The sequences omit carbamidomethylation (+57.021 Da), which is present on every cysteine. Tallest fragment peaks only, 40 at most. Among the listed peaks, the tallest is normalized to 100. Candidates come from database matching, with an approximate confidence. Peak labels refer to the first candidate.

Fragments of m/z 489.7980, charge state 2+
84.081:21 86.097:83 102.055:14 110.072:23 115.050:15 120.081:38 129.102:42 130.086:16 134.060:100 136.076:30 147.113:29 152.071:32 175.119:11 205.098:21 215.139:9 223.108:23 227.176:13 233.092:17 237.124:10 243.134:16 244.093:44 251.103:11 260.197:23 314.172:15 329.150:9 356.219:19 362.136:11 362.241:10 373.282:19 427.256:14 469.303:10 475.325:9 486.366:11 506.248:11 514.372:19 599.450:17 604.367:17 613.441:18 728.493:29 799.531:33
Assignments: 84.08: imm(K-NH3), 86.10: imm(L/I), 129.10: y1-H2O, 130.09: y1-NH3, 147.11: y1, 260.20: y2, 373.28: y3, 486.37: y4, 599.45: y5
Suggested sequence: IS(+79.97)VLLIIK
Estimated confidence: firm
Molecular formula: C44H84N9O13P; Backbone bonds with an ion: 5 of 7

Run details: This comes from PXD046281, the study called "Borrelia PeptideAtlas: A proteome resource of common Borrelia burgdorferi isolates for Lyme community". The sample comes from Borreliella burgdorferi. Recorded for this sample: run type: fraction series; strain: B31-5A4; extract: total proteome, high pH reversed-phase fractionation; fraction: fraction 6.